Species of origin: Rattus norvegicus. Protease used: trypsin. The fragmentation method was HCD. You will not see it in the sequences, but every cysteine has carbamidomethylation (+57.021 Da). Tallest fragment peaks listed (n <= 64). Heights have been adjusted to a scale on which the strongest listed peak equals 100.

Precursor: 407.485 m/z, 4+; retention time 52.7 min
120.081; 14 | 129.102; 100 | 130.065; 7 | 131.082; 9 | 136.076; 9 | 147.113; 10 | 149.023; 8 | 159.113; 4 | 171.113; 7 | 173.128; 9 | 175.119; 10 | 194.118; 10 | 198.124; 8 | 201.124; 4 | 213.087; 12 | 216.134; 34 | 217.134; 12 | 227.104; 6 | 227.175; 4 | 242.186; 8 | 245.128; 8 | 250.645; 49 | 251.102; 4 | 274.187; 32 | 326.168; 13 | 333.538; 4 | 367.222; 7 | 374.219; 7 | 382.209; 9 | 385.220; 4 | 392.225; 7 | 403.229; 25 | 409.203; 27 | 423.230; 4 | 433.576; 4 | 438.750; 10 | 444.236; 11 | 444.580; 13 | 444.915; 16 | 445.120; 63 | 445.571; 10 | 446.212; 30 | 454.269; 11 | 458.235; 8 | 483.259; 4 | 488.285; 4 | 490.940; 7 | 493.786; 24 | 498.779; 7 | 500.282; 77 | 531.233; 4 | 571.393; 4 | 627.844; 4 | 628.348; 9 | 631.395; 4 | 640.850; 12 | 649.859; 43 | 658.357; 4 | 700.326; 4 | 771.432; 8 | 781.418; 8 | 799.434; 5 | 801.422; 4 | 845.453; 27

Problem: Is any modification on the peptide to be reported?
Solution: No modifications to list.

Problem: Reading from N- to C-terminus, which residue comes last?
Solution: Arginine (R).

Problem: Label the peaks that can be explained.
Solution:
  500.282 y4
  250.645 y4(2+)
  649.859 y11(2+)
  274.187 y2
  845.453 y7
  403.229 y3
  120.081 imm F
  640.850 y11-H2O(2+)
  454.269 internal KPDL
  175.119 y1
  173.128 a2
  385.220 y3-H2O
  423.230 y7(2+)
  433.576 y11(3+)
  201.124 b2
  483.259 y4-NH3

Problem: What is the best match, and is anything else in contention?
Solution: LSKPDLKPFTPEVR
ID confidence: very high

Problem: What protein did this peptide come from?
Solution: Microtubule-associated protein 1A (Map1a, P34926), residues 459 to 472; number of other genes with the same peptide: 2.

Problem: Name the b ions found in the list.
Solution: b2.

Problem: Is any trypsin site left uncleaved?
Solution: No site was missed.

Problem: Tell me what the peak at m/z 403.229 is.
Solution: The signal at m/z 403.229 is annotated y3: the last 3 residues (EVR), charge 1+.